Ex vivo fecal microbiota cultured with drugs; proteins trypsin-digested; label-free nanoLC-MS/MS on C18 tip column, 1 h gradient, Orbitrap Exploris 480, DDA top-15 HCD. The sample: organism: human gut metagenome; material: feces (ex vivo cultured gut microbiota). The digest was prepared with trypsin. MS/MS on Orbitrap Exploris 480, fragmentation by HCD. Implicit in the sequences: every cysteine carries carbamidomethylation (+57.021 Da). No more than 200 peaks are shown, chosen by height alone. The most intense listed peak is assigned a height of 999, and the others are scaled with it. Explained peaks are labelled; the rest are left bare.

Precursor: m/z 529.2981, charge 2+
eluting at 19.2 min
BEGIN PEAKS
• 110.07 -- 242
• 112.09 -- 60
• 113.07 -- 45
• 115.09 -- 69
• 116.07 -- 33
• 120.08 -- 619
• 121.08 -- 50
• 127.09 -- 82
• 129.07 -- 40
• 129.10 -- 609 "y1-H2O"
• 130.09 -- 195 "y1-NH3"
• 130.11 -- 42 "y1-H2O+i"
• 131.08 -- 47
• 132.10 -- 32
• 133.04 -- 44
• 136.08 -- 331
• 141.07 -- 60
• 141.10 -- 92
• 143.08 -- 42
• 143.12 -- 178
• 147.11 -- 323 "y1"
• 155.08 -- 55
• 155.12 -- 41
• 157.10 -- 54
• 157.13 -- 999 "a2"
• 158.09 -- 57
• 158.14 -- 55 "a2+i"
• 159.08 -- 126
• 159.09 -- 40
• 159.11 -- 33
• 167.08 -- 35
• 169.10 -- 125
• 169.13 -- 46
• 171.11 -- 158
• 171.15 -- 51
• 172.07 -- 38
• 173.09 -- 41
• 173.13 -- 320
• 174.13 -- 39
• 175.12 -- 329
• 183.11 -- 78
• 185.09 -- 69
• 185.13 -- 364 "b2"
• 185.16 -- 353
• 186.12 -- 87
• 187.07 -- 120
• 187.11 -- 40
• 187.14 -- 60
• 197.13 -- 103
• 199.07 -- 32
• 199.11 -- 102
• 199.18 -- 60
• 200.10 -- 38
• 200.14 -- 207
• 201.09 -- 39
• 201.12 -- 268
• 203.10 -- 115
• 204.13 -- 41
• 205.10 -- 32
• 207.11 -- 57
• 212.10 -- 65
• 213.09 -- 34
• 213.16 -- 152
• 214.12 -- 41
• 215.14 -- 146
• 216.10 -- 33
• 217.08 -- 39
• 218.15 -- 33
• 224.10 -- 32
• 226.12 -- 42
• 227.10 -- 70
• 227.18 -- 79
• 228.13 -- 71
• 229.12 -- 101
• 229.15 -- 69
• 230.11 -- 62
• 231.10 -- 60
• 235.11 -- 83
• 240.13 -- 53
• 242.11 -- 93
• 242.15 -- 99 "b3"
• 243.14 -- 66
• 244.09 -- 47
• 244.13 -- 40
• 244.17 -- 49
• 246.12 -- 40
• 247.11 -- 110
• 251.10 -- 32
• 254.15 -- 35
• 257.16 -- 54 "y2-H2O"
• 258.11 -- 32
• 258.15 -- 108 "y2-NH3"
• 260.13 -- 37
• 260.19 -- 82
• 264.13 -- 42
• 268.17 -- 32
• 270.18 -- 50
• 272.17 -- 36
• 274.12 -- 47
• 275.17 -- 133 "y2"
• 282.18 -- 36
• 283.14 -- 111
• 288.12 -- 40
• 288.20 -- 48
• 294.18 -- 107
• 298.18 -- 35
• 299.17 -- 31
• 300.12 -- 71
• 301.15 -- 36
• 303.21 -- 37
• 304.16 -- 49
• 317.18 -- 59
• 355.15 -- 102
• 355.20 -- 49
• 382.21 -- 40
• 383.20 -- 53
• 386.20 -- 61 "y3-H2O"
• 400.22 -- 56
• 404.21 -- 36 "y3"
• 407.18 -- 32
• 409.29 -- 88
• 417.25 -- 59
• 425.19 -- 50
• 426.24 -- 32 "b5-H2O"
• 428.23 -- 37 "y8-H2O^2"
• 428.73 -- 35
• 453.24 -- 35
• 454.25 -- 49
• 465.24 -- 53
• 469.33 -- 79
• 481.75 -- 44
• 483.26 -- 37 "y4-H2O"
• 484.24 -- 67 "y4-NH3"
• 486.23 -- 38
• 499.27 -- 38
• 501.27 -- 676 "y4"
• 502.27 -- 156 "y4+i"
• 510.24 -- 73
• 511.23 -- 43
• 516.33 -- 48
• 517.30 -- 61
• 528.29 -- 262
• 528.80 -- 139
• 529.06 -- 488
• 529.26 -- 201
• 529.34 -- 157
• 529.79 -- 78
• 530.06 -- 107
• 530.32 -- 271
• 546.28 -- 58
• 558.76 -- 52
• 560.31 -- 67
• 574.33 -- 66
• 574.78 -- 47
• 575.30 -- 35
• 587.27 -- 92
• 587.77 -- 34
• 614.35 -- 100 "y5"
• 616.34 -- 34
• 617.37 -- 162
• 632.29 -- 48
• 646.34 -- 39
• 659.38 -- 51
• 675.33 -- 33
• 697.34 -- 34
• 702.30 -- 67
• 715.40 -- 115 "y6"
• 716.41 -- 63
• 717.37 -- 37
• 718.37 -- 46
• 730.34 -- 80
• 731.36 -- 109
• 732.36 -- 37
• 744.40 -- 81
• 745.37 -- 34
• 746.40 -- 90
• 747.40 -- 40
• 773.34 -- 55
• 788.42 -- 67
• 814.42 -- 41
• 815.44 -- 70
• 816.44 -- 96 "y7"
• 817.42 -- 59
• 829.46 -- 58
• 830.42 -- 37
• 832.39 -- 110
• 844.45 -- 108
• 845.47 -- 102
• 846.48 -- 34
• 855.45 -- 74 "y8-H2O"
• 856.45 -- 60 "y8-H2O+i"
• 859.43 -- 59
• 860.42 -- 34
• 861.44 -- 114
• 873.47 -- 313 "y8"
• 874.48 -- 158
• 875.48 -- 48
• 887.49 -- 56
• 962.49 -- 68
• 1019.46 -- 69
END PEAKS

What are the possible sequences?
1) ALGTTLPEQK (confidence 99%)

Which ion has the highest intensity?
The ion at m/z 157.13 is a2, corresponding to the first 2 residues (AL), charge 1+, minus CO.